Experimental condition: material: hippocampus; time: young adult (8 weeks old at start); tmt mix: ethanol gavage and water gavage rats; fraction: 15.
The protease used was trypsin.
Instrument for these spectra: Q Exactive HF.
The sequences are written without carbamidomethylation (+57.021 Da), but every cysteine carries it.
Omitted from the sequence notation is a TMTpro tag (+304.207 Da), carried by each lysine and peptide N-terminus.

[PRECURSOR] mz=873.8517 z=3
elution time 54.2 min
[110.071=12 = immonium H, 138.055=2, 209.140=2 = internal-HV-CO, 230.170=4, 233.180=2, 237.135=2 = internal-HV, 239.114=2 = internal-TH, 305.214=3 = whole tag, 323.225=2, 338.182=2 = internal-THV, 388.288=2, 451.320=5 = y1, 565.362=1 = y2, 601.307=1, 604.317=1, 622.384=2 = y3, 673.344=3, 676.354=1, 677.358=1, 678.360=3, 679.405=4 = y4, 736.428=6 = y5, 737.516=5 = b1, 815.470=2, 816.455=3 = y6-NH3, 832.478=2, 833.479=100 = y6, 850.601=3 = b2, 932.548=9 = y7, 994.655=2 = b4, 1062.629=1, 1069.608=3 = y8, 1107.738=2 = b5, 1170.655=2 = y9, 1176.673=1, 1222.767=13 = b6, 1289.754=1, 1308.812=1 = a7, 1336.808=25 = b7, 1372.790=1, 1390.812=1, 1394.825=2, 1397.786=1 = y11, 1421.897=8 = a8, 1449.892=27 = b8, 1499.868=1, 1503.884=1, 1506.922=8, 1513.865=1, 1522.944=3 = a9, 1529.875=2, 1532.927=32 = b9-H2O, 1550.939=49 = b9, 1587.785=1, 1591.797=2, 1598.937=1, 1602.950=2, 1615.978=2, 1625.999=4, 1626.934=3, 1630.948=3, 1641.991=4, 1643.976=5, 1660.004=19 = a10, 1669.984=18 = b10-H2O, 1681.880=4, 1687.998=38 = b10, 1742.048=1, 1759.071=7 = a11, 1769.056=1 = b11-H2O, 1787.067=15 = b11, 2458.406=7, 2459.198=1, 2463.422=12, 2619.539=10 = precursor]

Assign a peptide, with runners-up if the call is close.
KIGSLDNITHVPGGGNK - very strong

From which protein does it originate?
Microtubule-associated protein tau (Mapt, P19332), residues 664 to 680; the same sequence is also encoded elsewhere (other genes: 1).

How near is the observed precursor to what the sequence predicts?
Calc. m/z 873.8515, error +0.3 ppm.

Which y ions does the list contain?
y1, y2, y3, y4, y5, y6, y7, y8, y9 and y11.